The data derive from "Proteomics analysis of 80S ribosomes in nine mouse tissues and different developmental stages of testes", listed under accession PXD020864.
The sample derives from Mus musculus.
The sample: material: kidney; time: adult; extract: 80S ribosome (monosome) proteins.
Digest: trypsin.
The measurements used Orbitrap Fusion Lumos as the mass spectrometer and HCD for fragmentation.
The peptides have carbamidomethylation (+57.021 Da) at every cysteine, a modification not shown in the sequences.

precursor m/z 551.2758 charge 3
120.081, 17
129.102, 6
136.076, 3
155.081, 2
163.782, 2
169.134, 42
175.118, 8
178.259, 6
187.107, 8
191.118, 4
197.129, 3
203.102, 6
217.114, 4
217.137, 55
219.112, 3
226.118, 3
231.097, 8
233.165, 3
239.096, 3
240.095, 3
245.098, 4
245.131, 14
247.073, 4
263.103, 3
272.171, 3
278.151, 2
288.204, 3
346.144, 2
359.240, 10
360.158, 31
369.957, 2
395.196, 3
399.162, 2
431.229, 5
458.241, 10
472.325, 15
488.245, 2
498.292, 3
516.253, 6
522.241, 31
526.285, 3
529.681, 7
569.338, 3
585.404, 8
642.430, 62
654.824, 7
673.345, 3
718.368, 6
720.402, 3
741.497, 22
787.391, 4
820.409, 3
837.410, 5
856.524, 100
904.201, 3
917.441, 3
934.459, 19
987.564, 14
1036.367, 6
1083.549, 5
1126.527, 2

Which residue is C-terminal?
Lysine [K].

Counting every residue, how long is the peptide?
Residue count: 14.

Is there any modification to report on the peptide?
Yes, this peptide carries oxidation on M12.

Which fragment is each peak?
278.151 y2
522.241 y4
718.368 y6
1126.527 y9
219.112 b2
526.285 b5
673.345 b6
820.409 b7
934.459 b8
516.253 b9^2
129.102 y1-H2O
458.241 y4-CH4SO
917.441 b8-NH3
191.118 a2
120.081 immonium F

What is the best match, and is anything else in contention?
FAGLHFFNPVPM[Oxidation]MK (confidence 0.90); alternatively FAGLHFFNPVPMM[Oxidation]K (confidence 0.10)
The fragments leave the site open.

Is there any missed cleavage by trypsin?
Zero.

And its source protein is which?
Hydroxyacyl-coenzyme A dehydrogenase, mitochondrial (Hadh, Q61425), residues 166 to 179.